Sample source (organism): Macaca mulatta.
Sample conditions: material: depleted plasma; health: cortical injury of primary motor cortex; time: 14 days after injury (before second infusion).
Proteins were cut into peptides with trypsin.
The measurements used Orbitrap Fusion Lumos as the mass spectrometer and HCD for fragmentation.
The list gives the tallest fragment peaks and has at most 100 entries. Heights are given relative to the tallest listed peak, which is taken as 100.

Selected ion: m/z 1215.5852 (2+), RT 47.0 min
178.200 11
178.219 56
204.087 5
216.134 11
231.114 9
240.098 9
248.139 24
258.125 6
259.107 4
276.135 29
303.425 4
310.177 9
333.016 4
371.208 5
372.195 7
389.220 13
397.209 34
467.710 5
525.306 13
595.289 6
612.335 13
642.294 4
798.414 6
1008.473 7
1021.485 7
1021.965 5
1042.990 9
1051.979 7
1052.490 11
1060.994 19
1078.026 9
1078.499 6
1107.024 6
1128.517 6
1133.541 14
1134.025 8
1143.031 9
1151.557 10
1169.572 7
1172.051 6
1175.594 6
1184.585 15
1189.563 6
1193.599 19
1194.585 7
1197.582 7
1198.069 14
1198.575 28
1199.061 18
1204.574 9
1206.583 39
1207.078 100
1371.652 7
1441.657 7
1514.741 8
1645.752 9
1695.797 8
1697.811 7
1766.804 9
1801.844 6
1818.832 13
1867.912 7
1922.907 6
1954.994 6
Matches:
* QFISSTAYNREGSTFESKSYK, 99%
Calculated monoisotopic mass: 2429.1499 Da; Precursor error: +2.4 ppm; Residues whose order the peaks leave open: Y8-E11, G12-S13, T14-E16, Y20-K21
Ion assignments: 216.134 -> int. SK, 248.139 -> a_2, 258.125 -> b_2-H2O, 259.107 -> b_2-NH3, 276.135 -> b_2, 310.177 -> y_2, 371.208 -> b_3-H2O, 372.195 -> b_3-NH3, 389.220 -> b_3, 397.209 -> y_3, 525.306 -> y_4, 612.335 -> y_5, 1008.473 -> b_18-H2O²⁺, 1021.485 -> y_18²⁺, 1051.979 -> b_19-H2O²⁺, 1052.490 -> b_19-NH3²⁺, 1060.994 -> b_19²⁺, 1078.026 -> y_19²⁺, 1133.541 -> y_10, 1134.025 -> b_20-NH3²⁺, 1143.031 -> y_20-NH3²⁺, 1151.557 -> y_20²⁺, 1206.583 -> p-H2O²⁺, 1207.078 -> p-NH3²⁺, 1441.657 -> b_13, 1514.741 -> y_13-H2O, 1695.797 -> y_14, 1766.804 -> y_15, 1818.832 -> b_16, 1867.912 -> y_16